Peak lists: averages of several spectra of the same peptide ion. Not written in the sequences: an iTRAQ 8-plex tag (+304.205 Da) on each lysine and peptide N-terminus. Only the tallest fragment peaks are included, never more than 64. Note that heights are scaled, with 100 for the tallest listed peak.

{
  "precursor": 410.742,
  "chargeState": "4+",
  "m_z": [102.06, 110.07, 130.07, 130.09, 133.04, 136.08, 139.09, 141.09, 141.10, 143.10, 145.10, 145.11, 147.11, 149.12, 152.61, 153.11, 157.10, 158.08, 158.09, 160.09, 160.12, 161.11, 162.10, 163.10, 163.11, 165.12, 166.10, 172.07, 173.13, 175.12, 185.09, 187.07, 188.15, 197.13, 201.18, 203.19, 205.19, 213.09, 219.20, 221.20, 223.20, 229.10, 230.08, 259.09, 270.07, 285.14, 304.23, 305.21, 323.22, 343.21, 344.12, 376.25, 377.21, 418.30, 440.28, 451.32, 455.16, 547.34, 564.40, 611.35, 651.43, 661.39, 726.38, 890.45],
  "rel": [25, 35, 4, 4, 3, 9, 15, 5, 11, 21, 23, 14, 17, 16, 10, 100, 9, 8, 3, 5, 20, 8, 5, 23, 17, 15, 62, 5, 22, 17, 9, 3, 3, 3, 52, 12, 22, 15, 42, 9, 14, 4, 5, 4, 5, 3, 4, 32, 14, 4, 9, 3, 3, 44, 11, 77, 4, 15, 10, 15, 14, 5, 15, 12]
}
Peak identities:
y1	451.32
y2	564.40
y3	651.43
b1	418.30
b2	547.34
b4	661.39
b6	890.45
imm(E)	102.06
intact tag	305.21
Possible peptides:
#1 LEGGNDVSLK [99%]
Modified residues: only the fixed ones | Intensity explained: 23% | From protein: Pyruvate kinase I (pykF, P0AD61) | Position in protein: 77-86 | Protein's organism: Escherichia coli | Residues whose order the peaks leave open: N5-D6

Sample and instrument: In terms of species, the sample is from Escherichia coli. MS2 fragmentation method: HCD.